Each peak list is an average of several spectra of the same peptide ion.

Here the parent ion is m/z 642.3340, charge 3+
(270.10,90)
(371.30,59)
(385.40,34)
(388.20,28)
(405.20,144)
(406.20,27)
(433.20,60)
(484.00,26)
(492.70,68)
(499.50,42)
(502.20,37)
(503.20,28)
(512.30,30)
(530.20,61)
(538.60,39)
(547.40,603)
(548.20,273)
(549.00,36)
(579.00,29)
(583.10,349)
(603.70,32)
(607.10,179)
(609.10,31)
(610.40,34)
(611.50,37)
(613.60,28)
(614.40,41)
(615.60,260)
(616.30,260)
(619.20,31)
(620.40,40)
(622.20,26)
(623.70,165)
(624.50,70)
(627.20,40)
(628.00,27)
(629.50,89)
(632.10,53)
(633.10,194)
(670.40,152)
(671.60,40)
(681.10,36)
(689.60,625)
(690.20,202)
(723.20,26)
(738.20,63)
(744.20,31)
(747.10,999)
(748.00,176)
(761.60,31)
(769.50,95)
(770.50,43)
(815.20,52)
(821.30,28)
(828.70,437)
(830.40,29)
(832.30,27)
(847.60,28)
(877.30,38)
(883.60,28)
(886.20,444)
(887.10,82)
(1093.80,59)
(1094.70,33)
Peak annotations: 270.10 -> b3 | 371.30 -> y3 | 405.20 -> a4 | 433.20 -> b4 | 530.20 -> b5-H2O | 547.40 -> y10^2 | 583.10 -> y11^2 | 623.70 -> y17^3 | 670.40 -> y6 | 671.60 -> y6 M+1 | 689.60 -> y13^2 | 747.10 -> y14^2 | 769.50 -> y7 | 770.50 -> y7 M+1 | 828.70 -> y15^2 | 832.30 -> b8 | 886.20 -> y16^2
Shortlist:
* GPDYDVNAPNIVGNKPVR	very strong, 99%
Modifications: none; Molecular formula: C84H133N25O27; Monoisotopic mass: 1923.9803 Da; Intensity explained: 59%; Cleavages seen: 10 of 17; Source protein: Paired amphipathic helix protein pst2 (pst2, O13919); Protein positions: 620-637; Protein's organism: Schizosaccharomyces pombe; Residues the ladder does not order: V6-N7, P9-I11, G13-K15, P16-R18

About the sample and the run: Material from Schizosaccharomyces pombe was analysed. Spectra were acquired by CID fragmentation. Fragment masses are of low resolution, good to about 0.5 m/z.